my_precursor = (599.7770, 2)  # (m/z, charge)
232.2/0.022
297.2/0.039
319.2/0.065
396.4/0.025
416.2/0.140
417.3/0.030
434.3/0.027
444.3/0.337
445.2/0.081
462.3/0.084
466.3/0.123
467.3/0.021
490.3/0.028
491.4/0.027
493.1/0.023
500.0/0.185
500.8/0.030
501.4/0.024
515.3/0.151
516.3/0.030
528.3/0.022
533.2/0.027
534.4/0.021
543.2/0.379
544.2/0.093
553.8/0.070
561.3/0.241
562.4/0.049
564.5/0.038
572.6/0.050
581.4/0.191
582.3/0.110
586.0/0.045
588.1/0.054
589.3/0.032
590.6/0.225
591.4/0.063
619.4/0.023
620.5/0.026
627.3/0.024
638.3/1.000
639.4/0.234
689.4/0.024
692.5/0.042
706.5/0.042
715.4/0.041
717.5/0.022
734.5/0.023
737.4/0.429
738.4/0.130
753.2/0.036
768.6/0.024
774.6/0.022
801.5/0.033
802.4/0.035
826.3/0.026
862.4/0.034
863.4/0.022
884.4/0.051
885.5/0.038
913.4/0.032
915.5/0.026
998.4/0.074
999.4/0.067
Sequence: EAGGFVGDFSGR
Posterior probability: 99%
Mods: none | Monoisotopic mass: 1197.5415 Da | Bonds covered: 8 of 11 | Measured neutral mass: 1197.539 Da
Peak annotations:
232.2  y2
297.2  b4-H2O
319.2  y3
444.3  b5-H2O
445.2  b5-H2O M+1
462.3  b5
466.3  y4
467.3  y4 M+1
500.0  y10(2+)
533.2  a6
543.2  b6-H2O
544.2  b6-H2O M+1
561.3  b6
562.4  b6 M+1
581.4  y5
590.6  precursor-H2O(2+)
638.3  y6
639.4  y6 M+1
737.4  y7
738.4  y7 M+1
862.4  b9-H2O
863.4  b9-H2O M+1
884.4  y8
998.4  y10

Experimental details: Organisms in this study: Bathymodiolus thermophilus and Bathymodiolus azoricus. Sample conditions: material: gill tissue. The proteins were cleaved with trypsin. Fragment masses are of low resolution, good to about 0.5 m/z.